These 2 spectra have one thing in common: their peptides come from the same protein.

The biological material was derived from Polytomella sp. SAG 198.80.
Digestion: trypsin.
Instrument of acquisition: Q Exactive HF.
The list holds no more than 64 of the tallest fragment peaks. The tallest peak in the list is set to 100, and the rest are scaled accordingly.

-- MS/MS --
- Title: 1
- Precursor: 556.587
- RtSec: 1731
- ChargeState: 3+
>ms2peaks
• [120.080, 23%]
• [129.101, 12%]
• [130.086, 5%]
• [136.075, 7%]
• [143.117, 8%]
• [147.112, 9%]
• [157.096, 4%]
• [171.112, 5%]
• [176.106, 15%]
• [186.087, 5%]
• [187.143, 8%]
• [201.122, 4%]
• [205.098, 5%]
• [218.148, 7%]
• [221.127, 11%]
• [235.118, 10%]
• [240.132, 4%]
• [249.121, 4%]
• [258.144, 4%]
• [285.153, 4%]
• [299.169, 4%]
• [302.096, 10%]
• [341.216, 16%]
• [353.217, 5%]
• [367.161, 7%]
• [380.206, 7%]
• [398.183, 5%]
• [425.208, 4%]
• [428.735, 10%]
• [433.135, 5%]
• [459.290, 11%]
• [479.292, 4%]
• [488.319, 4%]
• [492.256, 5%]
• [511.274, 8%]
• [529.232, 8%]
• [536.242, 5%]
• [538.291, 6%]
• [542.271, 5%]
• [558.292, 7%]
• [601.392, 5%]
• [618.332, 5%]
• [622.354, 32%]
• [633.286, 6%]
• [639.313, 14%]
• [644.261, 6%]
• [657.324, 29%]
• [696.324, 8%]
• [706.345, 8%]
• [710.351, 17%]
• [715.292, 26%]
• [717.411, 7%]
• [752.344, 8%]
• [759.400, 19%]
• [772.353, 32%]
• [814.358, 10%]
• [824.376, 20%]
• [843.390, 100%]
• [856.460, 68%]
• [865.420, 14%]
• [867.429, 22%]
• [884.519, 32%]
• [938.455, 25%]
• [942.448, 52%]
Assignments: 147.11 = y1, 218.15 = y2, 459.29 = y4, 622.35 = y5, 380.21 = y6^2+, 856.46 = y7, 428.74 = y7^2+, 249.12 = b2, 129.10 = y1-H2O, 130.09 = y1-NH3, 201.12 = y2-NH3, 221.13 = a2, 302.10 = internal DGE, 433.14 = internal MDGE, 542.27 = internal HYLQ, 120.08 = imm F, 136.08 = imm Y
Proposed peptide: FTMDGEMPHYLQAK, probability 99%

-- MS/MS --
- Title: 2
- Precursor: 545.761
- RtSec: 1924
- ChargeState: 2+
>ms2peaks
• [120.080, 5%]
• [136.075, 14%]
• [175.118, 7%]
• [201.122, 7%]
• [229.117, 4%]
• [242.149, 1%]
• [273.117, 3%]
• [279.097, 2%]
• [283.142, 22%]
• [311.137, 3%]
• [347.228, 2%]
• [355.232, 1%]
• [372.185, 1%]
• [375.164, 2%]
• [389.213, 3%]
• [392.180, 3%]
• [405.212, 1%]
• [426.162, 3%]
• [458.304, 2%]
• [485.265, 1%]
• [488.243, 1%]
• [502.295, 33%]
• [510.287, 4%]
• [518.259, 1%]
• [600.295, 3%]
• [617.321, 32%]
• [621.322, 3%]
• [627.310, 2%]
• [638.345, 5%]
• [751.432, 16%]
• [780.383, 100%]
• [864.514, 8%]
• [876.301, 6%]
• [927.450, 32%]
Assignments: 175.12 = y1, 389.21 = y3, 502.30 = y4, 617.32 = y5, 780.38 = y6, 927.45 = y7, 311.14 = b2, 273.12 = y2-NH3, 372.19 = y3-NH3, 485.27 = y4-NH3, 600.30 = y5-NH3, 283.14 = a2, 201.12 = internal DI-CO, 229.12 = internal DI, 279.10 = internal YD, 392.18 = internal YDI, 426.16 = internal FYD, 120.08 = imm F, 136.08 = imm Y
Proposed peptide: YFYDIVDR, probability 99%

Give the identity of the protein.
Aconitase/3-isopropylmalate dehydratase large subunit alpha/beta/alpha domain-containing protein (PPAR00522_LOCUS15009, A0A7S0YKB9, Polytomella parva).

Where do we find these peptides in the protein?
YFYDIVDR (134-141), FTMDGEMPHYLQAK (214-227).

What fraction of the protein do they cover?
Out of 483 residues, 22; that is 5%.